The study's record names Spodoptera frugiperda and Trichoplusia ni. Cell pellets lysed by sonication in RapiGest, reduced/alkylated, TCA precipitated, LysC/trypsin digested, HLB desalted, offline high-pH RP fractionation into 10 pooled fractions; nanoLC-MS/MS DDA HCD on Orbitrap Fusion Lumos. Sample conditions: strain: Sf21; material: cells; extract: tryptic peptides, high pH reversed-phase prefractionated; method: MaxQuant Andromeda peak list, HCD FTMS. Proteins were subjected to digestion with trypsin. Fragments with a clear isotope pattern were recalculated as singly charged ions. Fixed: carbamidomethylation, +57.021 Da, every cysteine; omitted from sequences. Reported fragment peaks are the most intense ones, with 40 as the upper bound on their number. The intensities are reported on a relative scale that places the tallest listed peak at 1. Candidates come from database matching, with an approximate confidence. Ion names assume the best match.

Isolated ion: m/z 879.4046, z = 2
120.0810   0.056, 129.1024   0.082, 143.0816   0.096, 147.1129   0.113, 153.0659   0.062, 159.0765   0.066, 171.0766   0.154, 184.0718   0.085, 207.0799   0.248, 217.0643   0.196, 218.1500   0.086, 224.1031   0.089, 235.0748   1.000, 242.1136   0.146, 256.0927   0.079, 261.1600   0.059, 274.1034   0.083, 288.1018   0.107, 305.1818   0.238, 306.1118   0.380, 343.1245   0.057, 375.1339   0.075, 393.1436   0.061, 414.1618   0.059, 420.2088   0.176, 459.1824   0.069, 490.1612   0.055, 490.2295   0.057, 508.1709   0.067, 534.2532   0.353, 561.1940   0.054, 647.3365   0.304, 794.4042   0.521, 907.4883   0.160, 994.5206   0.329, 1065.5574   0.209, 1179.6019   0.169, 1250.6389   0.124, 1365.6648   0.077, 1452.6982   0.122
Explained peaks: y1 +K = 147.1129, y2 +A = 218.1500, y3 +S = 305.1818, y4 +D = 420.2088, y5 +N = 534.2532, y6 +L = 647.3365, y7 +F = 794.4042, y8 +I = 907.4883, y9 +S = 994.5206, y10 +A = 1065.5574, y11 +N = 1179.6019, y12 +A = 1250.6389, y13 +D = 1365.6648, y14 +S = 1452.6982, b2 +M(ox)S = 235.0748, b3 +A = 306.1118, b4 +S = 393.1436, b5 +D = 508.1709, y1-H2O = 129.1024, b2-CH4SO = 171.0766, b2-H2O = 217.0643, b3-CH4SO = 242.1136, b3-H2O = 288.1018, b4-H2O = 375.1339, b5-H2O = 490.1612, b6-H2O = 561.1940, a2 = 207.0799, int. SA = 159.0765, int. ASD-H2O = 256.0927, int. IF = 261.1600, int. ASD = 274.1034, int. FLND = 490.2295, immonium F = 120.0810
Possible identities:
1) M(ox)SASDANASIFLNDSAK	near certain, 99%
Chemical formula: C72H116N20O29S
Theoretical neutral mass: 1756.7938 Da
Mass error: +0.5 ppm
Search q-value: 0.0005
Order not shown by the fragments: M1-S2